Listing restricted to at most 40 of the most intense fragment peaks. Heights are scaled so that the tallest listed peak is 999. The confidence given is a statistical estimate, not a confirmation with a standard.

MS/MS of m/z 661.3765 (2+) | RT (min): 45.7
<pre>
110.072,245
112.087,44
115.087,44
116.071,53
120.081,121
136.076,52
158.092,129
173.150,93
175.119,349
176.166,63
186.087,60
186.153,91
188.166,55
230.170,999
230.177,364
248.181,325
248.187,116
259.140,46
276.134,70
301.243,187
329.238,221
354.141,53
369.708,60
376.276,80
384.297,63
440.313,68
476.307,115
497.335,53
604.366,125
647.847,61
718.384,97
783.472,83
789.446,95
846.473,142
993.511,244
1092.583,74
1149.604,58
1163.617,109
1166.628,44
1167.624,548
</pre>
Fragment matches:
112.09: immonium R-NH3
120.08: immonium F
158.09: y1-NH3
175.12: y1
230.17: intact tag
259.14: y2-NH3
301.24: a1
329.24: b1
476.31: b2
604.37: b3
718.38: y7
789.45: b5
846.47: b6
993.51: y9
Candidates, best first:
  [TMT6plex]-VFQGQGLSTR | almost certain
Mods: a TMT 6/10/11-plex tag on the N-terminus
Precursor error: +2.4 ppm
Bonds covered: 6 of 9
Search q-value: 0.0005
Observed mass: 1320.738 Da

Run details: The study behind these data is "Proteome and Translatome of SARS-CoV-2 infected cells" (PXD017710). Sample: Homo sapiens. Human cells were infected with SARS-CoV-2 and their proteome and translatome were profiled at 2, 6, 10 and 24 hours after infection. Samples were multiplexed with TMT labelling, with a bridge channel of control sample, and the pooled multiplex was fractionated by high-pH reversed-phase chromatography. The proteins were cleaved with trypsin. The spectra come from Q Exactive HF, and fragmentation was by HCD.